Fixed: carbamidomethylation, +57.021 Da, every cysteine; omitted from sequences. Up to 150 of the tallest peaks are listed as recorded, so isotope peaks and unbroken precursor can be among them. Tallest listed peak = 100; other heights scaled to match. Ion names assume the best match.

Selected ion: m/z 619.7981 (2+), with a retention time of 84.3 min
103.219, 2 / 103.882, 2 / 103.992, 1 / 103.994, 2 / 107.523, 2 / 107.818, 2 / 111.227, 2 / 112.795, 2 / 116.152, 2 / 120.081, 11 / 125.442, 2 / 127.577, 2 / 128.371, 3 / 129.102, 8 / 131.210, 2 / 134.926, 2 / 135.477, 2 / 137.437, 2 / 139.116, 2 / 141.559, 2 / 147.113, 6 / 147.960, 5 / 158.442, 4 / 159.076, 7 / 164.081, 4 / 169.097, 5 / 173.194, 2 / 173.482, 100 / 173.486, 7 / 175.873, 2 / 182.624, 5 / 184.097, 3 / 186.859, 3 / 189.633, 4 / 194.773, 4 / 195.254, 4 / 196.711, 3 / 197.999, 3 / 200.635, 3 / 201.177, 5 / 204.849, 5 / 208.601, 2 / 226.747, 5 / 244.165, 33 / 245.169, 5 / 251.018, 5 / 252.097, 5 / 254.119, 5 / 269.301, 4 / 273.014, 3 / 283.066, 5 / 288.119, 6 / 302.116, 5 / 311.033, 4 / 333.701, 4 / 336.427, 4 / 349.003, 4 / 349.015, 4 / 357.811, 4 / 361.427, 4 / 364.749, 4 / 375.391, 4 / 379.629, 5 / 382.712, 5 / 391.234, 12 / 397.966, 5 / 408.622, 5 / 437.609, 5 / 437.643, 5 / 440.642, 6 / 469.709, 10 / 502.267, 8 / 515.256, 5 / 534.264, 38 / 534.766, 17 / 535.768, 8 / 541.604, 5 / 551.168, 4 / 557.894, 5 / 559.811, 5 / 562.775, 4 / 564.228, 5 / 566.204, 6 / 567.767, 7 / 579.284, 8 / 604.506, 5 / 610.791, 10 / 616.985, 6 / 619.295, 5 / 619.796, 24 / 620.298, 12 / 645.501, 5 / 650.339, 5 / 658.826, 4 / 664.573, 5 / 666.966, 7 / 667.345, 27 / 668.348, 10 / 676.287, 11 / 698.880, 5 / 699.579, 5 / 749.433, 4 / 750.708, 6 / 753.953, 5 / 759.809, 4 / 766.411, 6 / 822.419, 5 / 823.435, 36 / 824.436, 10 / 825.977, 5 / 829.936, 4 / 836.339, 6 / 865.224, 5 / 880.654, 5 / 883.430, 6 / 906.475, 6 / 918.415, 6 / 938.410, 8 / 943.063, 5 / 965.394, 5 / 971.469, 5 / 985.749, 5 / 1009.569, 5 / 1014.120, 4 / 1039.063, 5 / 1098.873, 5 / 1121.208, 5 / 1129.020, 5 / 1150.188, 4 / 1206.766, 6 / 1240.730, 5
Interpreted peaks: {"534.26": "y(9)++", "823.44": "y(7)", "244.17": "y(2)", "667.35": "y(5)", "619.80": "parent++", "534.77": "y(9)++ iso1", "391.23": "y(3)", "620.30": "parent++ iso1", "120.08": "imm F", "824.44": "y(7) iso1", "668.35": "y(5) iso1", "610.79": "parent-H2O++", "129.10": "y(1)-H2O", "502.27": "y(4)-H2O", "147.11": "y(1)", "906.48": "y(8)-CH4SO", "766.41": "y(6)", "302.12": "internal-GPM[+15.9949]", "252.10": "b(3)-NH3", "245.17": "y(2) iso1", "562.78": "y(10)++"}
Plausible peptides: {"NGPM[+15.9949]GVFEFPK": 0.99}
Molecular formula: C57H83N13O16S
Error: +1.2 ppm
Specificity: one end was not made by the enzyme
Residues whose order the peaks leave open: P3-M4, F7-E8

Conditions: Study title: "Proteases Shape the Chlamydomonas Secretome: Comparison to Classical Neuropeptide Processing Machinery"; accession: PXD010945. Origin (species): Chlamydomonas reinhardtii. Soluble mating secretome separated by SDS-PAGE, gel slices in-gel digested with trypsin; nanoUPLC C18 reversed-phase, 3-35% acetonitrile gradient, Orbitrap Fusion DDA; Mascot search. Sample conditions: material: soluble secretome of mating gametes; extract: SDS-PAGE gel slice, tryptic digest. Protease for the digest: trypsin. Instrument and fragmentation method: Orbitrap Fusion, HCD.